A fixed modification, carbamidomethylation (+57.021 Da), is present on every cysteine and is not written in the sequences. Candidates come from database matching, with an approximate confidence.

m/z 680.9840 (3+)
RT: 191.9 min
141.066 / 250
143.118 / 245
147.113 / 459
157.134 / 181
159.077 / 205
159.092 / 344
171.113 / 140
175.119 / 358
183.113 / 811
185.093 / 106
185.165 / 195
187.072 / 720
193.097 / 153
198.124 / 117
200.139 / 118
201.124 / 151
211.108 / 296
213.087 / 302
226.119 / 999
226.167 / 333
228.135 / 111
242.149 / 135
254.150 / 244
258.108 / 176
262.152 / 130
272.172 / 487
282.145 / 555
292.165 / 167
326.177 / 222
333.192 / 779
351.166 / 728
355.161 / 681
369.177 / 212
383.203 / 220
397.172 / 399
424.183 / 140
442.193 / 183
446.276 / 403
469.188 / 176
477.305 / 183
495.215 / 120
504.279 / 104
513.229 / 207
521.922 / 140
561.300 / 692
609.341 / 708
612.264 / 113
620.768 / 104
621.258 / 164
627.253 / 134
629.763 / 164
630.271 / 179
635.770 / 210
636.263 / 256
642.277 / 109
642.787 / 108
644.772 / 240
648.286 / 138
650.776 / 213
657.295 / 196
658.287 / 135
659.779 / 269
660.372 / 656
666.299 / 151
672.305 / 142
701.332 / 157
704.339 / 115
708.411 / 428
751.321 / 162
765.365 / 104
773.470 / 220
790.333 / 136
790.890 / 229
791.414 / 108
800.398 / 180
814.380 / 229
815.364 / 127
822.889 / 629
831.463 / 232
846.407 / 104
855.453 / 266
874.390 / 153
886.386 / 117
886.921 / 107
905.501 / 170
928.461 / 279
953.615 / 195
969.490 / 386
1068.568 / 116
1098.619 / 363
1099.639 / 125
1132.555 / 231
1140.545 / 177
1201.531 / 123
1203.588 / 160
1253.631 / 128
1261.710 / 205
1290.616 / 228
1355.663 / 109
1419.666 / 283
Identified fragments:
147.113,y1
159.092,Imm-W
183.113,a2
193.097,b2-H2O
211.108,b2
254.150,a3
282.145,b3
333.192,y2
355.161,PQE internal
369.177,a4
397.172,b4
442.193,PQES internal
446.276,y3
513.229,PQESA internal
609.341,y4
701.332,y11-H2O++
708.411,y5
751.321,b7
765.365,y12-H2O++
790.890,y13-CH4SO++
814.380,y13-NH3++
822.889,y13++
969.490,y7
1132.555,y8
1203.588,y9
1290.616,y10
1355.663,y11-CH4SO
1419.666,y11
Potential peptides:
1) (-17.03)-QVADPQESAYNM(+15.99)VYLWK (0.99)
Modifications: cyclisation to pyroglutamate on the N-terminus and oxidation on M12; Chemical formula: C93H133N21O29S; Monoisotopic mass: 2039.9299 Da; Precursor mass error: +0.1 ppm; Intensity explained: 38%; Bonds covered: 13 of 16; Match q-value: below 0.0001; Observed mass: 2039.930 Da; Residues whose order the peaks leave open: Q1-V2, P5-Q6, N11-M12

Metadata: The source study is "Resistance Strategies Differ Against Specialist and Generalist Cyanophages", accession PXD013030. Recorded for this sample: organism: Synechococcus; treatment: cyanophage infection. The digesting enzyme was trypsin. Fragmentation was carried out by HCD, with Q Exactive as the instrument.